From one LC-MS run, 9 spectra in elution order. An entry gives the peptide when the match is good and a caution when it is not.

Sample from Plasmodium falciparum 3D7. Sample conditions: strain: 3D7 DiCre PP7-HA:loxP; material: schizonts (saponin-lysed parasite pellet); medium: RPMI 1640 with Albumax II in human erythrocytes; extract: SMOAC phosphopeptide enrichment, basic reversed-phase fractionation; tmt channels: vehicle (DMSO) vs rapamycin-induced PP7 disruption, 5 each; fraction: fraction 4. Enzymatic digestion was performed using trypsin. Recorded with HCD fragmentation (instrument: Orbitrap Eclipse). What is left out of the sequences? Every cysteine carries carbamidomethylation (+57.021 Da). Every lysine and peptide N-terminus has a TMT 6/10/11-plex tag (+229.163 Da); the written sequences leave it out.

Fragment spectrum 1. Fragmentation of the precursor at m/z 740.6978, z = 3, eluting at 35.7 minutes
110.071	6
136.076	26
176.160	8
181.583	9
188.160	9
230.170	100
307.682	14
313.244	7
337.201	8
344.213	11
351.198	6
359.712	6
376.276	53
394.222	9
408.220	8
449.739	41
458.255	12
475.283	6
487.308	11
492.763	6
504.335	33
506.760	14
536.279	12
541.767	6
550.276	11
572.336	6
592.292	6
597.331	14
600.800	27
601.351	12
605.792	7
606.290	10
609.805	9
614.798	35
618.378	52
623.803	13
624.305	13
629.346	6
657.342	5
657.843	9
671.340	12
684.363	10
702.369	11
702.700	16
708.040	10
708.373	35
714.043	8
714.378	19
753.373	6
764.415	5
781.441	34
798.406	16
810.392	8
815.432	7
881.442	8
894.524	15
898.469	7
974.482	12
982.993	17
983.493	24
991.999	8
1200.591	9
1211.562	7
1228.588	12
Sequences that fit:
1. NNRSNT(+79.97)NSELYNQK	0.99
PTMs: phosphorylation on T6
Formula: C83[13C]8H149N26[15N]2O34P
Theoretical neutral mass: 2219.0738 Da
Matched intensity: 60%
Cleavages seen: 10 of 13
Source protein: Eukaryotic translation initation factor 4 gamma (PF3D7_1312900, C0H5B1)
Stretches of unproven order: T6-E9
Marked peaks:
110.071	6	none
136.076	26	immonium Y
176.160	8	none
181.583	9	none
188.160	9	none
230.170	100	intact tag
307.682	14	b3^2
313.244	7	none
337.201	8	none
344.213	11	b1
351.198	6	b4^2
359.712	6	none
376.276	53	y1
394.222	9	none
408.220	8	b5^2
449.739	41	b6-H3PO4^2
458.255	12	b2
475.283	6	none
487.308	11	y2-NH3
492.763	6	none
504.335	33	y2
506.760	14	b7-H3PO4^2
536.279	12	none
541.767	6	none
550.276	11	b8-H3PO4^2
572.336	6	none
592.292	6	none
597.331	14	b3-NH3
600.800	27	none
601.351	12	y3-NH3
605.792	7	none
606.290	10	none
609.805	9	none
614.798	35	b9-H3PO4^2
618.378	52	y3
623.803	13	none
624.305	13	none
629.346	6	none
657.342	5	none
657.843	9	none
671.340	12	b10-H3PO4^2
684.363	10	b4-NH3
702.369	11	none
702.700	16	none
708.040	10	prec-H3PO4^3
708.373	35	none
714.043	8	none
714.378	19	none
753.373	6	none
764.415	5	y4-NH3
781.441	34	y4
798.406	16	b5-NH3
810.392	8	none
815.432	7	b5
881.442	8	none
894.524	15	y5
898.469	7	b6-H3PO4
974.482	12	none
982.993	17	none
983.493	24	none
991.999	8	none
1200.591	9	none
1211.562	7	none
1228.588	12	b9-H3PO4

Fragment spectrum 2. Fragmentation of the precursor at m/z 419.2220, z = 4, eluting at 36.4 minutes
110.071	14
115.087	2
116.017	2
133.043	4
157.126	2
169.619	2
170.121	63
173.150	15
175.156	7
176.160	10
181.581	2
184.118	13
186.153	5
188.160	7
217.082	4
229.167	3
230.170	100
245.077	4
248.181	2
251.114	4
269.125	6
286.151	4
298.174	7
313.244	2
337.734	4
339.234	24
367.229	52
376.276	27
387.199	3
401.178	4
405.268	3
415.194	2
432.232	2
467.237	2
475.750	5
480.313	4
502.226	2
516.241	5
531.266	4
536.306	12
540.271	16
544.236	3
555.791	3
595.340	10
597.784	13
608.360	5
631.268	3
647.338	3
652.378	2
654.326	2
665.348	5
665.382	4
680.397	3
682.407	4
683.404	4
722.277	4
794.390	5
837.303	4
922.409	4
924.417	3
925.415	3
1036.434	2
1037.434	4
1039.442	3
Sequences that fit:
1. HLDEREECK	0.99
PTMs: only the fixed ones
Formula: C64[13C]8H118N18[15N]2O23S
Theoretical neutral mass: 1672.8608 Da
Matched intensity: 60%
Cleavages seen: 8 of 8
Source protein: Merozoite surface protein 1 (MSP1, Q8I0U8)
Stretches of unproven order: none
Marked peaks:
110.071	14	immonium H
115.087	2	none
116.017	2	none
133.043	4	immonium C(cam)
157.126	2	none
169.619	2	none
170.121	63	none
173.150	15	none
175.156	7	none
176.160	10	none
181.581	2	none
184.118	13	b1^2
186.153	5	none
188.160	7	none
217.082	4	none
229.167	3	none
230.170	100	intact tag
245.077	4	none
248.181	2	none
251.114	4	none
269.125	6	none
286.151	4	none
298.174	7	b3^2
313.244	2	none
337.734	4	none
339.234	24	a1
367.229	52	b1
376.276	27	y1
387.199	3	none
401.178	4	internal DER
405.268	3	none
415.194	2	internal ERE
432.232	2	b5-NH3^2
467.237	2	y5-NH3^2
475.750	5	y5^2
480.313	4	b2
502.226	2	none
516.241	5	none
531.266	4	y6-H2O^2
536.306	12	y2
540.271	16	y6^2
544.236	3	internal EREE
555.791	3	none
595.340	10	b3
597.784	13	y7^2
608.360	5	none
631.268	3	none
647.338	3	y3-H2O
652.378	2	none
654.326	2	y8^2
665.348	5	y3
665.382	4	none
680.397	3	none
682.407	4	none
683.404	4	none
722.277	4	none
794.390	5	y4
837.303	4	none
922.409	4	none
924.417	3	none
925.415	3	none
1036.434	2	none
1037.434	4	none
1039.442	3	none

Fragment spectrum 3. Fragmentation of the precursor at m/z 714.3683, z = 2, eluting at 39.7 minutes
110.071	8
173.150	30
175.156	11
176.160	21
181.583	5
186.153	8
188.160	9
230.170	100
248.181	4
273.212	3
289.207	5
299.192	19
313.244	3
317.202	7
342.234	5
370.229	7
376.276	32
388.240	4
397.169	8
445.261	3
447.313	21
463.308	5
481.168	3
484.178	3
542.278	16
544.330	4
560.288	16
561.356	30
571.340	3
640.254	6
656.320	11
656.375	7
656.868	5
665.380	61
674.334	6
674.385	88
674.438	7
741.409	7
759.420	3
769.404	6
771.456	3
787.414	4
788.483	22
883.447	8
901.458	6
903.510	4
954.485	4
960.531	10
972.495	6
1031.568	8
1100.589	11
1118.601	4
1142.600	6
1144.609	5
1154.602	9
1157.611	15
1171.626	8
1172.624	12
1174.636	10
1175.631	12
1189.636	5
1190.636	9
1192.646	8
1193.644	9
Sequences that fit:
1. S(+79.97)AGDNINAK	0.99
PTMs: phosphorylation on S1
Formula: C51[13C]8H101N14[15N]2O22P
Theoretical neutral mass: 1426.7223 Da
Matched intensity: 46%
Cleavages seen: 8 of 8
Source protein: 60S ribosomal protein L30e, putative (PF3D7_1019400, Q8IJK8)
Stretches of unproven order: none
Marked peaks:
110.071	8	none
173.150	30	none
175.156	11	none
176.160	21	none
181.583	5	none
186.153	8	none
188.160	9	none
230.170	100	intact tag
248.181	4	none
273.212	3	none
289.207	5	none
299.192	19	none
313.244	3	none
317.202	7	none
342.234	5	none
370.229	7	b2-H3PO4
376.276	32	y1
388.240	4	none
397.169	8	b1
445.261	3	none
447.313	21	y2
463.308	5	none
481.168	3	none
484.178	3	none
542.278	16	b4-H3PO4
544.330	4	y3-NH3
560.288	16	none
561.356	30	y3
571.340	3	none
640.254	6	b4
656.320	11	b5-H3PO4
656.375	7	none
656.868	5	none
665.380	61	prec-H3PO4^2
674.334	6	none
674.385	88	none
674.438	7	y4
741.409	7	none
759.420	3	none
769.404	6	b6-H3PO4
771.456	3	y5-NH3
787.414	4	none
788.483	22	y5
883.447	8	b7-H3PO4
901.458	6	none
903.510	4	y6
954.485	4	b8-H3PO4
960.531	10	y7
972.495	6	none
1031.568	8	y8
1100.589	11	none
1118.601	4	none
1142.600	6	none
1144.609	5	none
1154.602	9	none
1157.611	15	none
1171.626	8	none
1172.624	12	none
1174.636	10	none
1175.631	12	none
1189.636	5	none
1190.636	9	none
1192.646	8	none
1193.644	9	none

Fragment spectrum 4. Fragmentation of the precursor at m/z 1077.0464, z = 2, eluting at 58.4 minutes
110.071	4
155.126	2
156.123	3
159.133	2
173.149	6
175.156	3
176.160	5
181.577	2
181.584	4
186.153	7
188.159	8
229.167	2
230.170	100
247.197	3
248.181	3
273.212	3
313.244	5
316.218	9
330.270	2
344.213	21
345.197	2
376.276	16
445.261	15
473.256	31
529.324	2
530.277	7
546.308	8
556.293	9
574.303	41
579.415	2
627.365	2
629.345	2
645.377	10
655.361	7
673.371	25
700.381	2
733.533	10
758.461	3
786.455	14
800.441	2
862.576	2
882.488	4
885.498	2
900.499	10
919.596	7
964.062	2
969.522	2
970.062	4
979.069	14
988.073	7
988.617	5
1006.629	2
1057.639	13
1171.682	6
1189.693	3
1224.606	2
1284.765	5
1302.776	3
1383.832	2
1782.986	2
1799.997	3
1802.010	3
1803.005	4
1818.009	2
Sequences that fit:
1. NETVLNS(+79.97)S(+79.97)GEKK	0.99
PTMs: phosphorylation on S7 and phosphorylation on S8
Formula: C77[13C]12H154N19[15N]3O34P2
Theoretical neutral mass: 2152.0787 Da
Matched intensity: 68%
Cleavages seen: 10 of 11
Source protein: THUMP domain-containing protein (PF3D7_1249100, Q8I4U3)
Stretches of unproven order: none
Marked peaks:
110.071	4	none
155.126	2	none
156.123	3	none
159.133	2	none
173.149	6	none
175.156	3	none
176.160	5	none
181.577	2	none
181.584	4	none
186.153	7	none
188.159	8	none
229.167	2	none
230.170	100	intact tag
247.197	3	none
248.181	3	none
273.212	3	none
313.244	5	none
316.218	9	a1
330.270	2	none
344.213	21	b1
345.197	2	none
376.276	16	y1
445.261	15	a2
473.256	31	b2
529.324	2	none
530.277	7	none
546.308	8	a3
556.293	9	b3-H2O
574.303	41	b3
579.415	2	none
627.365	2	none
629.345	2	none
645.377	10	a4
655.361	7	b4-H2O
673.371	25	b4
700.381	2	none
733.533	10	y2
758.461	3	a5
786.455	14	b5
800.441	2	none
862.576	2	y3
882.488	4	b6-H2O
885.498	2	none
900.499	10	b6
919.596	7	y4
964.062	2	none
969.522	2	b7-H3PO4
970.062	4	none
979.069	14	none
988.073	7	none
988.617	5	y5-H3PO4
1006.629	2	none
1057.639	13	none
1171.682	6	none
1189.693	3	none
1224.606	2	none
1284.765	5	none
1302.776	3	none
1383.832	2	none
1782.986	2	none
1799.997	3	none
1802.010	3	none
1803.005	4	none
1818.009	2	none

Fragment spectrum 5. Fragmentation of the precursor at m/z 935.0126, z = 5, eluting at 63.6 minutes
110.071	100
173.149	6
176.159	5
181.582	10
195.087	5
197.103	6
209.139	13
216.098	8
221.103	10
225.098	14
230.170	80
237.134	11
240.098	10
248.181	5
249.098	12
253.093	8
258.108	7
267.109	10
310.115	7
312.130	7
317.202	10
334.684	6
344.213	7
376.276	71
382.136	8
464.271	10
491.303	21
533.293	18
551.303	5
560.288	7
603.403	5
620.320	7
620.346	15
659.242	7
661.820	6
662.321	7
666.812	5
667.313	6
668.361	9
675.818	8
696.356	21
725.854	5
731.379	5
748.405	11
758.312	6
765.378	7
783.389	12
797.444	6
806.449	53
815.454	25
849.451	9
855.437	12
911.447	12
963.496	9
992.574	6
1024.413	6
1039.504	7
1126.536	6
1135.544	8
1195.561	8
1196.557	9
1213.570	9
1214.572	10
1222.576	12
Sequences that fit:
1. SFSYS(+79.97)QQSSHVVSFDGHDEHVEQQEQHSGDNTQEDK	0.55
2. SFS(+79.97)YSQQSSHVVSFDGHDEHVEQQEQHSGDNTQEDK	0.30
Source protein: Parasitophorous vacuolar protein 1 (PF3D7_1129100, Q8II72)
Marked peaks under the best match:
110.071	100	immonium H
173.149	6	none
176.159	5	none
181.582	10	none
195.087	5	internal GH
197.103	6	internal SH-CO
209.139	13	internal HV-CO
216.098	8	internal QS
221.103	10	none
225.098	14	internal SH
230.170	80	intact tag
237.134	11	internal HV
240.098	10	internal EQ-H2O
248.181	5	none
249.098	12	internal EH-H2O
253.093	8	internal HD
258.108	7	internal EQ
267.109	10	internal EH
310.115	7	internal DGH
312.130	7	internal SSH
317.202	10	b1
334.684	6	none
344.213	7	none
376.276	71	y1
382.136	8	internal HDE
464.271	10	b2
491.303	21	y2
533.293	18	b3-H2O
551.303	5	b3
560.288	7	none
603.403	5	none
620.320	7	none
620.346	15	y3
659.242	7	none
661.820	6	none
662.321	7	none
666.812	5	none
667.313	6	none
668.361	9	none
675.818	8	b10-H3PO4^2
696.356	21	b4-H2O
725.854	5	none
731.379	5	y4-NH3
748.405	11	y4
758.312	6	none
765.378	7	none
783.389	12	b5-H3PO4
797.444	6	none
806.449	53	none
815.454	25	none
849.451	9	y5
855.437	12	none
911.447	12	b6-H3PO4
963.496	9	y6
992.574	6	none
1024.413	6	none
1039.504	7	b7-H3PO4
1126.536	6	b8-H3PO4
1135.544	8	y8
1195.561	8	none
1196.557	9	none
1213.570	9	b9-H3PO4
1214.572	10	b9-H3PO4 isotope
1222.576	12	y9

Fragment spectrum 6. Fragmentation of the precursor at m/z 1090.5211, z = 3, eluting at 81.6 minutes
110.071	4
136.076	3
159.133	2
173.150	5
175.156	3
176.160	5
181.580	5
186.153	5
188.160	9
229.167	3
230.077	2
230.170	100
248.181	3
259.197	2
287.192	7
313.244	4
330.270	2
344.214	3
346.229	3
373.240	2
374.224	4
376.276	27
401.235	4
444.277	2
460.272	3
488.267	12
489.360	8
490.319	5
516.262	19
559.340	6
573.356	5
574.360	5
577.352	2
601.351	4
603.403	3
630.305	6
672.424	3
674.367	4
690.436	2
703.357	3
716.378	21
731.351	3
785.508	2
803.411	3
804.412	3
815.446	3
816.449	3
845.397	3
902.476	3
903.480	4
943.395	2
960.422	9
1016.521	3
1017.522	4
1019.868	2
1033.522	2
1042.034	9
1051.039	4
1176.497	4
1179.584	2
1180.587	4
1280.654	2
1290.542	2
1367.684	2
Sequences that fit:
1. GNDNTNDT(+79.97)NNLSSAKTS(+79.97)NISNLK	0.10
2. GNDNTNDTNNLSS(+79.97)AKTS(+79.97)NISNLK	0.10
3. GNDNTNDTNNLS(+79.97)SAKTS(+79.97)NISNLK	0.10
4. GNDNTNDTNNLSSAKT(+79.97)S(+79.97)NISNLK	0.10
Marked peaks under the best match:
110.071	4	none
136.076	3	none
159.133	2	none
173.150	5	none
175.156	3	none
176.160	5	none
181.580	5	none
186.153	5	none
188.160	9	none
229.167	3	none
230.077	2	none
230.170	100	intact tag
248.181	3	none
259.197	2	a1
287.192	7	b1
313.244	4	none
330.270	2	none
344.214	3	none
346.229	3	none
373.240	2	a2
374.224	4	none
376.276	27	y1
401.235	4	b2
444.277	2	none
460.272	3	none
488.267	12	a3
489.360	8	y2
490.319	5	none
516.262	19	b3
559.340	6	none
573.356	5	none
574.360	5	none
577.352	2	none
601.351	4	none
603.403	3	y3
630.305	6	b4
672.424	3	y4-H2O
674.367	4	none
690.436	2	y4
703.357	3	a5
716.378	21	none
731.351	3	b5
785.508	2	y5-H2O
803.411	3	none
804.412	3	none
815.446	3	none
816.449	3	none
845.397	3	b6
902.476	3	none
903.480	4	none
943.395	2	b7-NH3
960.422	9	b7
1016.521	3	none
1017.522	4	none
1019.868	2	none
1033.522	2	none
1042.034	9	none
1051.039	4	none
1176.497	4	none
1179.584	2	none
1180.587	4	none
1280.654	2	none
1290.542	2	none
1367.684	2	none

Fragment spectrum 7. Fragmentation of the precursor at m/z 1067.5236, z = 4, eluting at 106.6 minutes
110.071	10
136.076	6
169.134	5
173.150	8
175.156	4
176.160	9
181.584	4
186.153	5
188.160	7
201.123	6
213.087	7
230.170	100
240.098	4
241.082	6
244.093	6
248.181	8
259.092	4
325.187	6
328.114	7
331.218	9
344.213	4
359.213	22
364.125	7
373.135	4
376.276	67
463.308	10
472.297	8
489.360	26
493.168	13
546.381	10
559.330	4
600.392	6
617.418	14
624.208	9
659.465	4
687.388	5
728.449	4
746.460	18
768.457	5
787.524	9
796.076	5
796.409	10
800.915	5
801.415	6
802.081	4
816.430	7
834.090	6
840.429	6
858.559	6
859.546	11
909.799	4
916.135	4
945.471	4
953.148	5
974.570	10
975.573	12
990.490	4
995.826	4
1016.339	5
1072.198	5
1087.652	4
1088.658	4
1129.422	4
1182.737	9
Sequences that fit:
1. EISQEES(+79.97)NKDS(+79.97)KENDNINEEIDIEQLK	0.99
PTMs: phosphorylation on S7 and phosphorylation on S11
Formula: C162[13C]16H294N40[15N]4O71P2
Theoretical neutral mass: 4266.0641 Da
Matched intensity: 57%
Cleavages seen: 13 of 26
Source protein: Uncharacterized protein (PF3D7_1419600, Q8ILQ4)
Stretches of unproven order: S7-E20
Marked peaks:
110.071	10	none
136.076	6	none
169.134	5	none
173.150	8	none
175.156	4	none
176.160	9	none
181.584	4	none
186.153	5	none
188.160	7	none
201.123	6	none
213.087	7	none
230.170	100	intact tag
240.098	4	none
241.082	6	none
244.093	6	none
248.181	8	none
259.092	4	none
325.187	6	none
328.114	7	none
331.218	9	a1
344.213	4	none
359.213	22	b1
364.125	7	none
373.135	4	internal NEE
376.276	67	y1
463.308	10	none
472.297	8	b2
489.360	26	y2
493.168	13	none
546.381	10	none
559.330	4	b3
600.392	6	y3-NH3
617.418	14	y3
624.208	9	none
659.465	4	none
687.388	5	b4
728.449	4	y4-H2O
746.460	18	y4
768.457	5	none
787.524	9	none
796.076	5	none
796.409	10	none
800.915	5	b10-H3PO4^2
801.415	6	b10-H3PO4^2 isotope
802.081	4	none
816.430	7	b5
834.090	6	none
840.429	6	none
858.559	6	none
859.546	11	y5
909.799	4	none
916.135	4	none
945.471	4	b6
953.148	5	none
974.570	10	y6
975.573	12	y6 isotope
990.490	4	none
995.826	4	none
1016.339	5	none
1072.198	5	none
1087.652	4	y7
1088.658	4	y7 isotope
1129.422	4	none
1182.737	9	none

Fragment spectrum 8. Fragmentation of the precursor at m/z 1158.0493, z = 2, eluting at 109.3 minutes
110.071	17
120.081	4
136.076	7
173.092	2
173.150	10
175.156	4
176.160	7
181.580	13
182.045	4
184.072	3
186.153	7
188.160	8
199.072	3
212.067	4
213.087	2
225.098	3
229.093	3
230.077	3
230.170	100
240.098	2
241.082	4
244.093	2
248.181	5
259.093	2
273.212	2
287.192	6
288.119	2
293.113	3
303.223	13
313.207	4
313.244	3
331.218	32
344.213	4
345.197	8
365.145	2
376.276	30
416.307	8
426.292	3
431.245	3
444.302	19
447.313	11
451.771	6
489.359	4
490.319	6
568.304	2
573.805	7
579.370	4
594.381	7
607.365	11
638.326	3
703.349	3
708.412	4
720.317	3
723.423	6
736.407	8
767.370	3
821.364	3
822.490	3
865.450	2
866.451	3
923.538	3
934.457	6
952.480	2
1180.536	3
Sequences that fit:
1. TIYEES(+79.97)MDNTVEFAK	0.95
PTMs: phosphorylation on S6
Formula: C93[13C]8H158N19[15N]2O36PS
Theoretical neutral mass: 2314.0846 Da
Matched intensity: 58%
Cleavages seen: 11 of 14
Source protein: glutamate--cysteine ligase (PF3D7_0918900, Q8I2W4)
Stretches of unproven order: S6-N9
Marked peaks:
110.071	17	none
120.081	4	immonium F
136.076	7	immonium Y
173.092	2	none
173.150	10	none
175.156	4	none
176.160	7	none
181.580	13	none
182.045	4	none
184.072	3	none
186.153	7	none
188.160	8	none
199.072	3	none
212.067	4	none
213.087	2	none
225.098	3	none
229.093	3	none
230.077	3	none
230.170	100	intact tag
240.098	2	none
241.082	4	none
244.093	2	none
248.181	5	none
259.093	2	none
273.212	2	none
287.192	6	none
288.119	2	none
293.113	3	none
303.223	13	a1
313.207	4	none
313.244	3	none
331.218	32	b1
344.213	4	none
345.197	8	none
365.145	2	none
376.276	30	y1
416.307	8	a2
426.292	3	b2-H2O
431.245	3	none
444.302	19	b2
447.313	11	y2
451.771	6	none
489.359	4	none
490.319	6	none
568.304	2	none
573.805	7	none
579.370	4	a3
594.381	7	y3
607.365	11	b3
638.326	3	none
703.349	3	none
708.412	4	a4
720.317	3	none
723.423	6	y4
736.407	8	b4
767.370	3	none
821.364	3	none
822.490	3	y5
865.450	2	b5
866.451	3	none
923.538	3	y6
934.457	6	none
952.480	2	none
1180.536	3	b8-H3PO4

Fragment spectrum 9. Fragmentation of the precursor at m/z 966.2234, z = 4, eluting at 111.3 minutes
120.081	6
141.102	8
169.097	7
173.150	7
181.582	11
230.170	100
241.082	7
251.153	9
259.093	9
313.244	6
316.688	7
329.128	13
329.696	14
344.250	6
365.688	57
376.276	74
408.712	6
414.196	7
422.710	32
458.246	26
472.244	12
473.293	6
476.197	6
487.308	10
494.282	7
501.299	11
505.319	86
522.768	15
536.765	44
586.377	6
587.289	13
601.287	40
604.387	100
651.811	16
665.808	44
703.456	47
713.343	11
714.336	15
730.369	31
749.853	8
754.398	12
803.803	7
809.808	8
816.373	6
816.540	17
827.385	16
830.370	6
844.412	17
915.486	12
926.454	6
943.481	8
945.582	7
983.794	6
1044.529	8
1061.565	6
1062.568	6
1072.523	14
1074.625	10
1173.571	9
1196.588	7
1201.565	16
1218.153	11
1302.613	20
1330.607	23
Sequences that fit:
1. RDNDNVEEEPACFLKDT(+79.97)TDEELVVEK	0.55
2. RDNDNVEEEPACFLKDTT(+79.97)DEELVVEK	0.45
Source protein: CSC1-like protein, putative (PF3D7_1250200, Q8I4T2)
Marked peaks under the best match:
120.081	6	immonium F
141.102	8	internal PA-CO
169.097	7	internal PA
173.150	7	none
181.582	11	none
230.170	100	intact tag
241.082	7	internal EE-H2O
251.153	9	b2^2
259.093	9	internal EE
313.244	6	none
316.688	7	none
329.128	13	internal PAC
329.696	14	none
344.250	6	none
365.688	57	b4^2
376.276	74	y1
408.712	6	none
414.196	7	b5-NH3^2
422.710	32	b5^2
458.246	26	none
472.244	12	b6^2
473.293	6	y6^2
476.197	6	internal PACF
487.308	10	y2-H2O
494.282	7	none
501.299	11	b2
505.319	86	y2
522.768	15	none
536.765	44	b7^2
586.377	6	y3-H2O
587.289	13	none
601.287	40	b8^2
604.387	100	y3
651.811	16	none
665.808	44	b9^2
703.456	47	y4
713.343	11	b4-NH3
714.336	15	b10^2
730.369	31	b4
749.853	8	b11^2
754.398	12	none
803.803	7	none
809.808	8	none
816.373	6	none
816.540	17	y5
827.385	16	b5-NH3
830.370	6	none
844.412	17	b5
915.486	12	a6
926.454	6	b6-NH3
943.481	8	b6
945.582	7	y6
983.794	6	none
1044.529	8	a7
1061.565	6	none
1062.568	6	none
1072.523	14	b7
1074.625	10	y7
1173.571	9	a8
1196.588	7	none
1201.565	16	b8
1218.153	11	none
1302.613	20	a9
1330.607	23	b9